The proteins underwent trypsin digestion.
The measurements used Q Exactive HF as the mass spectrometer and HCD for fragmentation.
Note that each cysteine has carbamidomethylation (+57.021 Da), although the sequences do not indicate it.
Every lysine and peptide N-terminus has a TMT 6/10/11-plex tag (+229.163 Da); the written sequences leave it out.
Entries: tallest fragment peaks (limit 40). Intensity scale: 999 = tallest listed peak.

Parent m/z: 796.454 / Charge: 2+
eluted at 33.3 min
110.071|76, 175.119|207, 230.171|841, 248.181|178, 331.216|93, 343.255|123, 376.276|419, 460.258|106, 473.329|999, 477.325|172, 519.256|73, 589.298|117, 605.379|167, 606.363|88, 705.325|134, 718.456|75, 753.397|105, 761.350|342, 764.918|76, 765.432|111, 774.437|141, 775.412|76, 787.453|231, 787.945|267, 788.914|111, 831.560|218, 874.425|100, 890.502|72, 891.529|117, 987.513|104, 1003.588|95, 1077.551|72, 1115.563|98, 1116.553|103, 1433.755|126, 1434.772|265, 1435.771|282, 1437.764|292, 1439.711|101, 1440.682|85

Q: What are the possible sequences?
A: {"TEEGDLLQTK": 0.99}

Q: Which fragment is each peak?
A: cleaved tag at 230.171, b1 at 331.216, y1 at 376.276, b2 at 460.258, y2 at 477.325, b3 at 589.298, y3 at 605.379, y4 at 718.456, b5 at 761.350, prec-18^2 at 787.453, prec-17^2 at 787.945, y5 at 831.560, b6 at 874.425, b7 at 987.513, y7 at 1003.588, b8 at 1115.563

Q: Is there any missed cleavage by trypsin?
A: Missed cleavages: none.

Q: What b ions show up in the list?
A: b1, b2, b3, b5, b6, b7 and b8.

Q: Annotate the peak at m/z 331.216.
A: It is b1 at m/z 331.216: the first residue (T), charge 1+.